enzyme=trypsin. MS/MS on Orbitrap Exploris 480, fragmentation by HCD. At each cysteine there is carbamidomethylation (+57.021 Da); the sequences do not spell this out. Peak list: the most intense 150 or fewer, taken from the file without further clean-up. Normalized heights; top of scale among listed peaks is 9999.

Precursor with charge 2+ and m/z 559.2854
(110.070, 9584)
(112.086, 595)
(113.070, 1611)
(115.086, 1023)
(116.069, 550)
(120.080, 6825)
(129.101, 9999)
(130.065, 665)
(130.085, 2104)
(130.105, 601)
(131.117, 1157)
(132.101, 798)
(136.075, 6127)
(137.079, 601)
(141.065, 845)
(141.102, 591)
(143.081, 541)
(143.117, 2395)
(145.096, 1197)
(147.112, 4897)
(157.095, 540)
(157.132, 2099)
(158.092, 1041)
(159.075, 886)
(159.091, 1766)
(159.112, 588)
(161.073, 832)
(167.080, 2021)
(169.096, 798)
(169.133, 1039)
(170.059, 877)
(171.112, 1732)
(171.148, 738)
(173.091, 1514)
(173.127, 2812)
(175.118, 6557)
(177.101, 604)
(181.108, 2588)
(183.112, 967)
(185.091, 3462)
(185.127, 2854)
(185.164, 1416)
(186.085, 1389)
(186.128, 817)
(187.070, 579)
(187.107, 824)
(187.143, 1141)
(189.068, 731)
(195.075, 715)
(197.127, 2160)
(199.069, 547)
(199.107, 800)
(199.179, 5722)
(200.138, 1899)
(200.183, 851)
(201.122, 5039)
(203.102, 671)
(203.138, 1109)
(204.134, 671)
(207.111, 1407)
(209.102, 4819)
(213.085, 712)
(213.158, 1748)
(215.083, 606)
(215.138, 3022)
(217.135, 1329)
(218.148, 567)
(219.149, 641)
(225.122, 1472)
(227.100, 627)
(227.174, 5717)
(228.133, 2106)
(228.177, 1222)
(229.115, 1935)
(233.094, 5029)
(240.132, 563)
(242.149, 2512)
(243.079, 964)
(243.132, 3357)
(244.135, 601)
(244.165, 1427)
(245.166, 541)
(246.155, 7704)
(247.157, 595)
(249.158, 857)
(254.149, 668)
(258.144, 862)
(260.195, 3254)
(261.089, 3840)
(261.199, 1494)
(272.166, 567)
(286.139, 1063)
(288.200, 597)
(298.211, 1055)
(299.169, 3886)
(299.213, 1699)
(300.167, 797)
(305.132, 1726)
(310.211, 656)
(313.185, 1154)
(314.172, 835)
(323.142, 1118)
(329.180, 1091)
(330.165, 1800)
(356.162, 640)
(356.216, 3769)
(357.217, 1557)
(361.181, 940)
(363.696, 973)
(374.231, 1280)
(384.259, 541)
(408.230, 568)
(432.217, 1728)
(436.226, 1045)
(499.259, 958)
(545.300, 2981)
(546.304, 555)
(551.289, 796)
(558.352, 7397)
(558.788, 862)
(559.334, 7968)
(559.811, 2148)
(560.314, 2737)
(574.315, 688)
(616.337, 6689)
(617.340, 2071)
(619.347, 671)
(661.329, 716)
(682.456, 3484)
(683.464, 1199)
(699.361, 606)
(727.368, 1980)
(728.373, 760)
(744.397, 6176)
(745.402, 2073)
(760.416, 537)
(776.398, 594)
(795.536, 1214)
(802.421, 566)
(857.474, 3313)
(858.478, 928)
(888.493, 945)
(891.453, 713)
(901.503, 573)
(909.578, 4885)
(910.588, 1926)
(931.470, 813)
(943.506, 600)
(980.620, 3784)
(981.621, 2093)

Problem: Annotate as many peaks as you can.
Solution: 112.086: imm R-NH3; 158.092: y1-NH3; 175.118: y1; 233.094: a2; 243.079: b2-H2O; 246.155: y2; 247.157: y2 M+1; 261.089: b2; 313.185: internal IQA; 356.162: b3-H2O; 361.181: y3; 363.696: y7-H2O 2+; 432.217: y4; 545.300: y5; 546.304: y5 M+1; 616.337: y6; 617.340: y6 M+1; 727.368: y7-NH3; 728.373: y7-NH3 M+1; 744.397: y7; 745.402: y7 M+1; 857.474: y8; 858.478: y8 M+1

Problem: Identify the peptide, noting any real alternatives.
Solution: EMIQALADAR (prob. 99%)

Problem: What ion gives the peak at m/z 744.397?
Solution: The identity of the m/z 744.397 peak is y7: the last 7 residues (QALADAR), charge 1+.

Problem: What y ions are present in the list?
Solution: y1, y2, y3, y4, y5, y6, y7 and y8.

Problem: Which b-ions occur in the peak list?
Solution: b2.